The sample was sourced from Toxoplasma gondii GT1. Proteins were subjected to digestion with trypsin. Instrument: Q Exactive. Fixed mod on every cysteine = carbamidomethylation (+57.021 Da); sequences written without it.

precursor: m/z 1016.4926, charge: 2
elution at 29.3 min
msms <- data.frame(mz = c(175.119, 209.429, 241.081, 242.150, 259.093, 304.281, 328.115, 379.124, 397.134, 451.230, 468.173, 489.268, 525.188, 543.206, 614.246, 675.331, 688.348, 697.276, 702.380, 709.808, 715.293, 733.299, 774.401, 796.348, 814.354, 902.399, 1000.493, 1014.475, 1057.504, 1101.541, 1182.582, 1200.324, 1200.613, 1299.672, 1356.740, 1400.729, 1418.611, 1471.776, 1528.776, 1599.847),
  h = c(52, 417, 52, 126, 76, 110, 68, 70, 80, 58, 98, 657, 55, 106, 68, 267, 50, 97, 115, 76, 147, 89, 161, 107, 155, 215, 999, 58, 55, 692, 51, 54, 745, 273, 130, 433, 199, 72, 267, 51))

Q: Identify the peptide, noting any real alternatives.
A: EESSAGATVVTPEVGEPSGTK
Confidence: almost certain

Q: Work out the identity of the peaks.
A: 489.268 (y5), 675.331 (y7), 774.401 (y8), 1000.493 (y10), 1101.541 (y11), 1200.613 (y12), 1299.672 (y13), 1400.729 (y14), 1471.776 (y15), 1528.776 (y16), 1599.847 (y17), 259.093 (b2), 733.299 (b8), 241.081 (b2-H2O), 328.115 (b3-H2O), 543.206 (b6-H2O), 614.246 (b7-H2O), 715.293 (b8-H2O), 814.354 (b9-H2O), 1014.475 (b11-H2O)

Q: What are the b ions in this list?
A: b2 and b8.